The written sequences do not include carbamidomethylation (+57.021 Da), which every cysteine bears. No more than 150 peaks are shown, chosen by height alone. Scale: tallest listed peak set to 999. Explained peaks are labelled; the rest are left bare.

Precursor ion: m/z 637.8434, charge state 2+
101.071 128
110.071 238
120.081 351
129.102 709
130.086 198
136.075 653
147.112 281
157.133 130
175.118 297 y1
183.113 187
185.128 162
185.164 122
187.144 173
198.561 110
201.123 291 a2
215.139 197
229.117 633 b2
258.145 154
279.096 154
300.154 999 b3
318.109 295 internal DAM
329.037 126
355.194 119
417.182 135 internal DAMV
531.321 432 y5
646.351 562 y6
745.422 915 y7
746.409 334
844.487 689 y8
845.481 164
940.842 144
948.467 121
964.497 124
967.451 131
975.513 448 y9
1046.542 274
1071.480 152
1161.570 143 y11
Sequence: IDAMVVDSVVAR [0.99]
Modified residues: none
Elemental formula: C54H95N15O18S
Calculated mass: 1273.6700 Da
Precursor error: +1.7 ppm
Bond coverage: 8 of 11
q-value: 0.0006
Protein match: ABC transporter, substrate-binding protein, family 3 (HMP0721_1789, E6MIF4)
Organism: Pseudoramibacter alactolyticus
Stretches of unproven order: S8-A11

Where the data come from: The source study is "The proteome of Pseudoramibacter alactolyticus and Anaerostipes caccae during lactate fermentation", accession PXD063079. The study's record names Anaerostipes caccae and Pseudoramibacter alactolyticus. Recorded for this sample: material: cells; time: mid-exponential phase. Digestion of the proteins employed trypsin. Run on Q Exactive, fragmented with HCD.